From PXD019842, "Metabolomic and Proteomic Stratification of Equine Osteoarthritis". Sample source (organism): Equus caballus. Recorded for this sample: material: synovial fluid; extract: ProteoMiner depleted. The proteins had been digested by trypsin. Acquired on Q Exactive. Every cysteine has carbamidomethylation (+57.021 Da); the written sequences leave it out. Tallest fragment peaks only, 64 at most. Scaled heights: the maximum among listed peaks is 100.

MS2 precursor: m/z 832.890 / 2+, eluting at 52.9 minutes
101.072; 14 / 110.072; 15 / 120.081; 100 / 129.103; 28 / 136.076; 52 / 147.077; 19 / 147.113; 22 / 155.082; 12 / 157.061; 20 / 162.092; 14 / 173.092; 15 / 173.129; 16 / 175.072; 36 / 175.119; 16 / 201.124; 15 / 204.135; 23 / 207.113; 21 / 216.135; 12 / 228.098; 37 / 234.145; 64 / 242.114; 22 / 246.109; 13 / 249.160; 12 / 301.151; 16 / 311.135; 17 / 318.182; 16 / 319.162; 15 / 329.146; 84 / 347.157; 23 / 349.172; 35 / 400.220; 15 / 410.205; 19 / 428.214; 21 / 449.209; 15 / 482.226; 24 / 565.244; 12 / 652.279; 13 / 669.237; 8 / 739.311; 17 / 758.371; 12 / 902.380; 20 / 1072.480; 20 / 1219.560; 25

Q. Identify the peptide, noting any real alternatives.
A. SSATVFGLYSSTDN(+0.98)SK, probability 99%

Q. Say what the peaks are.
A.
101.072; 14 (?) / 110.072; 15 (?) / 120.081; 100 (immonium F) / 129.103; 28 (y1-H2O) / 136.076; 52 (immonium Y) / 147.077; 19 (a2) / 147.113; 22 (y1) / 155.082; 12 (int AT-H2O) / 157.061; 20 (b2-H2O) / 162.092; 14 (?) / 173.092; 15 (int AT) / 173.129; 16 (int TV-CO) / 175.072; 36 (b2) / 175.119; 16 (?) / 201.124; 15 (int TV) / 204.135; 23 (?) / 207.113; 21 (?) / 216.135; 12 (y2-H2O) / 228.098; 37 (b3-H2O) / 234.145; 64 (y2) / 242.114; 22 (?) / 246.109; 13 (b3) / 249.160; 12 (?) / 301.151; 16 (?) / 311.135; 17 (?) / 318.182; 16 (int FGL) / 319.162; 15 (a4) / 329.146; 84 (b4-H2O) / 347.157; 23 (b4) / 349.172; 35 (y3) / 400.220; 15 (?) / 410.205; 19 (?) / 428.214; 21 (b5-H2O) / 449.209; 15 (?) / 482.226; 24 (?) / 565.244; 12 (y5) / 652.279; 13 (y6) / 669.237; 8 (?) / 739.311; 17 (y7) / 758.371; 12 (?) / 902.380; 20 (y8) / 1072.480; 20 (y10) / 1219.560; 25 (y11)

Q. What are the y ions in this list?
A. y1, y2, y3, y5, y6, y7, y8, y10 and y11.

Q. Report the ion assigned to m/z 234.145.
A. m/z 234.145, ion y2, the last 2 residues (SK), charge 1+.

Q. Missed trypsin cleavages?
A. None present.